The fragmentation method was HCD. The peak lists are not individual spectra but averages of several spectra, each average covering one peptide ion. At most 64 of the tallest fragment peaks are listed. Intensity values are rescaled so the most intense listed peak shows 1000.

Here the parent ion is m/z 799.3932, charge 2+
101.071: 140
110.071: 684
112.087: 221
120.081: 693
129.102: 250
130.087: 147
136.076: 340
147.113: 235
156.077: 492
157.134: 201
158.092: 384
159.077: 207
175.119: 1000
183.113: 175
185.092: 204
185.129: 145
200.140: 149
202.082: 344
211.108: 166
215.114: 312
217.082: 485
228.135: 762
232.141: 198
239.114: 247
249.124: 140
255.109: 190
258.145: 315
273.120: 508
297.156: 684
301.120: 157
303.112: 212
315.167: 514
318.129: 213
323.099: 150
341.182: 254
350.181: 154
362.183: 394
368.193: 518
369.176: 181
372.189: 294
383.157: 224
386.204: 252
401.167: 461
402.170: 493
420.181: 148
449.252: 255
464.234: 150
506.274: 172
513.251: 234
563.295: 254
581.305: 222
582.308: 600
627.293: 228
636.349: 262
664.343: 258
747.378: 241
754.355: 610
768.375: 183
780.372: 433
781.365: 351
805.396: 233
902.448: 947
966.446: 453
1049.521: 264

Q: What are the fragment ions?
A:
| m/z | ion |
|---|---|
| 156.08 | y_1 |
| 303.11 | y_2 |
| 513.25 | y_4 |
| 627.29 | y_6 |
| 966.45 | y_10 |
| 228.14 | b_2 |
| 315.17 | b_3 |
| 386.20 | b_4 |
| 239.11 | y_2-CH4SO |
| 449.25 | y_4-CH4SO |
| 506.27 | y_5-CH4SO |
| 563.30 | y_6-CH4SO |
| 805.40 | y_9-CH4SO |
| 902.45 | y_10-CH4SO |
| 1049.52 | y_11-CH4SO |
| 211.11 | b_2-NH3 |
| 297.16 | b_3-H2O |
| 368.19 | b_4-H2O |
| 369.18 | b_4-NH3 |
| 200.14 | a_2 |
| 255.11 | NSA-H2O internal |
| 258.15 | SAV internal |
| 273.12 | NSA internal |
| 372.19 | NSAV internal |
| 101.07 | imm Q |
| 110.07 | imm H |
| 120.08 | imm F |

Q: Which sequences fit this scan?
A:
  LNSAVFPGGQGGPLM(+15.99)H (prob. 0.99)

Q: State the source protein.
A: Serine hydroxymethyltransferase (glyA, P0A825), residues 252 to 267.

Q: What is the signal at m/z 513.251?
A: For m/z 513.251, the assignment is y_4: the last 4 residues (PLMH), charge 1+.